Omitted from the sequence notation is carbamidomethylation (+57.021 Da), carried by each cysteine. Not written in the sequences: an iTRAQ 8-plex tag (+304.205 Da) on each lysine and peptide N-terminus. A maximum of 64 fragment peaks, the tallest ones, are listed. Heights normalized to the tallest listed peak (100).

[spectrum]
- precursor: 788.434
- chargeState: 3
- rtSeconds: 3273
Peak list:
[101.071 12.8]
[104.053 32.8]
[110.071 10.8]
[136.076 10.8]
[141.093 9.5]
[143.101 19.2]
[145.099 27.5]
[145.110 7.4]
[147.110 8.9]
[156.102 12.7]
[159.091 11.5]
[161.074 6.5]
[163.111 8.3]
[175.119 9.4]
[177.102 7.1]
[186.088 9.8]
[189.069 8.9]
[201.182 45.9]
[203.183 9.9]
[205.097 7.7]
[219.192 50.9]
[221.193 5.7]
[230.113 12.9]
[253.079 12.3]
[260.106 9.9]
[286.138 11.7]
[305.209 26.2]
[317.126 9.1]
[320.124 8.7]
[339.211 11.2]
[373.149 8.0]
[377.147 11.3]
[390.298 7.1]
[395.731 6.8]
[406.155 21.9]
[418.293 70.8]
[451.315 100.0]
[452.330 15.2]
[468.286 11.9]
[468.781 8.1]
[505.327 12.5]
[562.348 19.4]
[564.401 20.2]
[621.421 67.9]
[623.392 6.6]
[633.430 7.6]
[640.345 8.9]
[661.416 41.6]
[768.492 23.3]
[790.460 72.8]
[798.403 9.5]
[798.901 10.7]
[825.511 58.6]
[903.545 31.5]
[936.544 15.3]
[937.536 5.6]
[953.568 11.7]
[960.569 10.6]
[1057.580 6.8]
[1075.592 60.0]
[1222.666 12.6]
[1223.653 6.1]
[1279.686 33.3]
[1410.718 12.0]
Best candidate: ISGVEIGDFGMQGFGLK
Reliability: confident
Other candidates: none
Molecular formula: C93[13C]14H171N25[15N]2O30S
Calculated mass: 2362.2816 Da
Bond coverage: 16 of 16
Precursor neutral mass: 2362.280 Da
Assigned peaks: 451.315 [y1], 564.401 [y2], 621.421 [y3], 768.492 [y4], 825.511 [y5], 953.568 [y6], 418.293 [b1], 505.327 [b2], 562.348 [b3], 661.416 [b4], 790.460 [b5], 903.545 [b6], 960.569 [b7], 1075.592 [b8], 1222.666 [b9], 1279.686 [b10], 1410.718 [b11], 936.544 [y6-NH3], 1057.580 [b8-H2O], 390.298 [a1], 161.074 [internal-GM-CO], 177.102 [internal-FG-CO], 186.088 [internal-QG], 189.069 [internal-GM], 205.097 [internal-FG], 260.106 [internal-MQ], 286.138 [internal-GVE], 317.126 [internal-GMQ], 320.124 [internal-GDF], 377.147 [internal-GDFG], 101.071 [imm. Q], 104.053 [imm. M], 305.209 [intact tag]

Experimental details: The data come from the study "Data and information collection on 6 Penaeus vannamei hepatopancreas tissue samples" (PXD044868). Origin (species): Penaeus vannamei. Protease: trypsin. Run on Q Exactive HF.